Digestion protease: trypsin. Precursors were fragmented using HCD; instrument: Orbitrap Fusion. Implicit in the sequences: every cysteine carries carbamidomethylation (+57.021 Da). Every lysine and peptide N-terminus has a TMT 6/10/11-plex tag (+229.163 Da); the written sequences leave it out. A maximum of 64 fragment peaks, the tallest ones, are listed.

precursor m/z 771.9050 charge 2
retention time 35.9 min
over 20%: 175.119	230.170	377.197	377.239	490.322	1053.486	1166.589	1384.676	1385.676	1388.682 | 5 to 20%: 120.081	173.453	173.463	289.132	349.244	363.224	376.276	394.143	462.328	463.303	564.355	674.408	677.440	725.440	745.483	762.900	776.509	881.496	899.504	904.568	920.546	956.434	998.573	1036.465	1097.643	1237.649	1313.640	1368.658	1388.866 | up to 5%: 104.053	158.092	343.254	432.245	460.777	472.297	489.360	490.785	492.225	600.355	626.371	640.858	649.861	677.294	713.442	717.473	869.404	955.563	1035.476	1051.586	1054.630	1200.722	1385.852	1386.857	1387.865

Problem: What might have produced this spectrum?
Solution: FLPSVFMDAMR
Certainty: 99%

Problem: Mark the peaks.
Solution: 1053.486: y9+ | 377.239: b1+ | 377.197: y3+ | 490.322: b2+ | 230.170: tag ion | 175.119: y1+ | 349.244: a1+ | 462.328: a2+ | 920.546: b6+ | 674.408: b4+ | 1237.649: b9+ | 120.081: imm(F) | 956.434: y8+ | 289.132: y2-NH3+ | 394.143: internal FMD | 1036.465: y9-NH3+ | 762.900: p-H2O++ | 1051.586: b7+ | 1035.476: y9-H2O+ | 104.053: imm(M) | 869.404: y7+ | 677.294: internal PSVFMD | 158.092: y1-NH3+ | 492.225: y4+

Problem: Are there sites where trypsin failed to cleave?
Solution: No.

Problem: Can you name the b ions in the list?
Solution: b1, b2, b4, b6, b7 and b9.